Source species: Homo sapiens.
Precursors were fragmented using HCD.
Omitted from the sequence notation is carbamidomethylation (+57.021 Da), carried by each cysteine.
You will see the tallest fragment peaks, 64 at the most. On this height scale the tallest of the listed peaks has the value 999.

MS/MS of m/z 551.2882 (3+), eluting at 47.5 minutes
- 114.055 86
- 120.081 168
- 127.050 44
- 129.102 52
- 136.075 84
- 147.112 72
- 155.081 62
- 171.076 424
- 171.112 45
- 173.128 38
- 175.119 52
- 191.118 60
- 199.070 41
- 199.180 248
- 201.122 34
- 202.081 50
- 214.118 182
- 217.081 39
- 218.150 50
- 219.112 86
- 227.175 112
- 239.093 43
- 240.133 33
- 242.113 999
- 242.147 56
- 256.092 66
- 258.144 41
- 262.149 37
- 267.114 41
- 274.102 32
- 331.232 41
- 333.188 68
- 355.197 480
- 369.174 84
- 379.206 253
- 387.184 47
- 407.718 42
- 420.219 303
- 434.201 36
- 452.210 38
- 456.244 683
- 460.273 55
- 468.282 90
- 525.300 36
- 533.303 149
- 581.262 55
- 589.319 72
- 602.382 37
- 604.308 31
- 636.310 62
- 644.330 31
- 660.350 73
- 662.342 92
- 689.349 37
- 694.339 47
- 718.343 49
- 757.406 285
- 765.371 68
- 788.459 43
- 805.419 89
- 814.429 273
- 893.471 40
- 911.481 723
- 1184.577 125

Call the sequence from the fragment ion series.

Precursor record: m/z 551.2882 | charge 3+ | neutral mass 1650.843 Da.

y series read C-terminus first; origin at water plus a proton (19.018):
y1 147.112: +128.094 = K
y2 218.150: +71.038 = A
y3 331.232: +113.082 = L/I
y4 460.273: +129.041 = E
y5 589.319: +129.046 = E
y6 660.350: +71.031 = A
y7 757.406: +97.056 = P
y8 814.429: +57.023 = G
y9 911.481: +97.052 = P
y? 1184.577: +273.096 = a gap (could be C(+57.02) + L/I, or S + W, in either order)
Remaining mass between the last y ion and MH+: 467.27 = a gap, left open

b ions in order from the N-terminus, measured from a proton (1.007):
b1 114.055: +113.048 = A with the terminal +42.01
b2 171.076: +57.021 = G
b3 242.113: +71.037 = A
b4 355.197: +113.084 = L/I
b5 468.282: +113.085 = L/I
b6 525.300: +57.018 = G

Between the cleavages of b 525.300 and y 911.481, by the precursor mass: 216.08 = a gap (could be D + T, or E + S, in either order)

These singly charged ions give only part of the sequence: (+42.01)-AGALLG{216.08}PGPAEELAK. Mass does not tell L from I, so L stands for either.

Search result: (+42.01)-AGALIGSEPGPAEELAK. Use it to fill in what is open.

216.08 Da is SE, whose residues add up to 216.075.
The whole peptide comes to 1650.846 Da, against 1650.843 measured.

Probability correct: 99%
Peak annotations: 147.112 (y1), 218.150 (y2), 331.232 (y3), 460.273 (y4), 589.319 (y5), 660.350 (y6), 757.406 (y7), 379.206 (y7++), 814.429 (y8), 407.718 (y8++), 911.481 (y9), 456.244 (y9++), 1184.577 (y12), 114.055 (b1), 171.076 (b2), 242.113 (b3), 355.197 (b4), 468.282 (b5), 525.300 (b6), 129.102 (y1-H2O), 201.122 (y2-NH3), 893.471 (y9-H2O), 214.118 (a3), 155.081 (int(PG)), 171.112 (int(IG)), 199.070 (int(SE-H2O)), 199.180 (int(LI-CO)), 217.081 (int(SE)), 227.175 (int(LI)), 240.133 (int(IGS-H2O)), 242.147 (int(GAL)), 256.092 (int(GSE-H2O)), 258.144 (int(IGS)), 274.102 (int(GSE)), 387.184 (int(IGSE)), 452.210 (int(PGPAE))